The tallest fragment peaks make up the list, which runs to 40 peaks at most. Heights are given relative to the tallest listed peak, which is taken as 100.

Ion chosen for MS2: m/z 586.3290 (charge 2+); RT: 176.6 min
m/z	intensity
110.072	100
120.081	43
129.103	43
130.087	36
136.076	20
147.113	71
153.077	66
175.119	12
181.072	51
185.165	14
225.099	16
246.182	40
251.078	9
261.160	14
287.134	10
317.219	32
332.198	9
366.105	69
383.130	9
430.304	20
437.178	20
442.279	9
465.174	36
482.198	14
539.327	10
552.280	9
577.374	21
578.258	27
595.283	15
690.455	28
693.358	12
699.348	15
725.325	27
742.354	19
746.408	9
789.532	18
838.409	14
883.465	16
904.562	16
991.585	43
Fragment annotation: 147.113 y1 +K, 246.182 y2 +V, 317.219 y3 +A, 430.304 y4 +L, 577.374 y5 +F, 690.455 y6 +L, 789.532 y7 +V, 904.562 y8 +D, 991.585 y9 +S, 181.072 b1 +[Carbamyl]-H, 383.130 b3 +SD, 482.198 b4 +V, 595.283 b5 +L, 742.354 b6 +F, 129.103 y1-H2O, 130.087 y1-NH3, 153.077 a1, 261.160 internal LF, 332.198 internal FLA, 110.072 imm. H, 120.081 imm. F
Candidates, best first:
1) [Carbamyl]-HSDVLFLAVK - almost certain, 99%
Modified residues: carbamylation on the N-terminus
Calculated monoisotopic mass: 1170.6397 Da
Matched intensity: 67%
Precursor neutral mass: 1170.643 Da
Residues the ladder does not order: none

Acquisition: Organism of origin: Homo sapiens. Experimental condition: strain: HEK293T; material: cells; method: Q Exactive, data-dependent MS/MS. Tandem mass spectra were obtained by HCD.